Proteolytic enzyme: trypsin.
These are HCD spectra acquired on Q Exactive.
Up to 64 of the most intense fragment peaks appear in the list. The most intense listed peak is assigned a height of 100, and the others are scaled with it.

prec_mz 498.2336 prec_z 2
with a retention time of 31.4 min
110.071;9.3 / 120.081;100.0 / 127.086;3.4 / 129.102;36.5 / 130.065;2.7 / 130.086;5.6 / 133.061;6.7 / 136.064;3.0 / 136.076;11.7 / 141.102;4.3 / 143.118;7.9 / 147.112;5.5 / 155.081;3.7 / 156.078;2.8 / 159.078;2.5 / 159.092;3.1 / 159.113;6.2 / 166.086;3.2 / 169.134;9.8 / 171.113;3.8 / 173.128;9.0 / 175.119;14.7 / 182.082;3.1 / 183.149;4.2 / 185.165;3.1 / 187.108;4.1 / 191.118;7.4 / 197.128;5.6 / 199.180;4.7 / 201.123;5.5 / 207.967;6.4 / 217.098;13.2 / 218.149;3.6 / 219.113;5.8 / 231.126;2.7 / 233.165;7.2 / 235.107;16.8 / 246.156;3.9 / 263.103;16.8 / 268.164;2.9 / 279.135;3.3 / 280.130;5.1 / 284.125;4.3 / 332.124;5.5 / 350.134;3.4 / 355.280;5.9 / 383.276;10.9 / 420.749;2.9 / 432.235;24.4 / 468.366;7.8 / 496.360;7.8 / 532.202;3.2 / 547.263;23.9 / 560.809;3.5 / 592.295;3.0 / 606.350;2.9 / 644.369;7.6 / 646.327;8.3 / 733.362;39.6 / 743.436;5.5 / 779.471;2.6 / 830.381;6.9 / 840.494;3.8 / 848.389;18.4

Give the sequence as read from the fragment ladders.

The neutral mass of the precursor (m/z 498.2336, 2+) is 994.453 Da.

y-ion series, C-terminus onward, starting at 19.018 (water plus a proton):
y1 175.119: +156.101 = R
y2 246.156: +71.037 = A
y3 432.235: +186.079 = W
y4 547.263: +115.028 = D
y5 646.327: +99.064 = V
y6 733.362: +87.035 = S
y7 848.389: +115.027 = D
Gap from the last y ion to MH+: 147.07 = F

Take a proton (1.007) as the start and read the b series from the N-terminus:
b2 263.103: +262.096 = a gap that may be D + F, or M + M (this step gives no order)
b3 350.134: +87.031 = S

Assigned peptide FDSVDWAR, theoretical mass 994.451 Da.

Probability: 99%
Assigned peaks: 120.081 immonium F; 159.092 immonium W; 159.113 internal SV-CO; 175.119 y(1); 187.108 internal SV; 235.107 a(2); 246.156 y(2); 263.103 b(2); 332.124 b(3)-H2O; 350.134 b(3); 432.235 y(3); 547.263 y(4); 646.327 y(5); 733.362 y(6); 830.381 y(7)-H2O; 848.389 y(7)